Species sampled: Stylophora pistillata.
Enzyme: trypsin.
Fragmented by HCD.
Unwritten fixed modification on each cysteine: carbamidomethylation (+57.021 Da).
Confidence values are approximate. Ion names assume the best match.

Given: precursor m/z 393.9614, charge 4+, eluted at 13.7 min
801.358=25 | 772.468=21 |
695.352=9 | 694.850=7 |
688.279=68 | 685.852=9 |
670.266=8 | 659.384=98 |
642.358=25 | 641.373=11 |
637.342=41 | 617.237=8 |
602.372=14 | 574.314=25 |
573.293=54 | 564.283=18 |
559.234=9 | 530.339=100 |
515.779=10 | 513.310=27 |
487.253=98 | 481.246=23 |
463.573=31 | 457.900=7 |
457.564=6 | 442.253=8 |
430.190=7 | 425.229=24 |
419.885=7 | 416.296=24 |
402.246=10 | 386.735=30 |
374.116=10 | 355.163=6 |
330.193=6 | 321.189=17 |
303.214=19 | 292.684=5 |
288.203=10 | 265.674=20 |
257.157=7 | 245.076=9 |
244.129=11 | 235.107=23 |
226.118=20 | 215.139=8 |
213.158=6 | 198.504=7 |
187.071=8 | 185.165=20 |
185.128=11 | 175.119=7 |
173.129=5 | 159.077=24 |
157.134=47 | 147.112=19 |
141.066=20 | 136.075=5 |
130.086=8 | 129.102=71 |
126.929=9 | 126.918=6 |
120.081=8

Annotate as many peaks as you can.
y1 +K (147.112), y2 +R (303.214), y3 +L (416.296), y4 +N (530.339), y4++ (265.674), y5 +E (659.384), y5++ (330.193), y6 +L (772.468), y6++ (386.735), y8++ +EE (515.779), y9++ +D (573.293), y10++ +K (637.342), y10+++ (425.229), y11++ +D (694.850), y11+++ (463.573), y12+++ +A (487.253), b2 +IA (185.128), b7 (801.358), y1-H2O (129.102), y1-NH3 (130.086), y4-NH3 (513.310), y4-NH3++ (257.157), y5-H2O (641.373), y5-NH3 (642.358), y5-H2O++ (321.189), y7-H2O++ (442.253), y9-H2O++ (564.283), y11-H2O++ (685.852), a2 (157.134), internal AD-CO (159.077), internal AD (187.071), internal DK (244.129), internal DE (245.076), internal DEE (374.116), internal ADKD (430.190), y11++ iso1 (695.352)

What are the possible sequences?
- IADKDEELENLRK, 0.99

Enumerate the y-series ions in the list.
y1, y2, y3, y4, y5, y6, y8, y9, y10, y11 and y12.

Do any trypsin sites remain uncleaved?
The chain stayed uncut after K4 and R12, which makes 2.

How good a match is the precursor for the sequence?
theoretical_mz=393.9612; error=+0.6 ppm.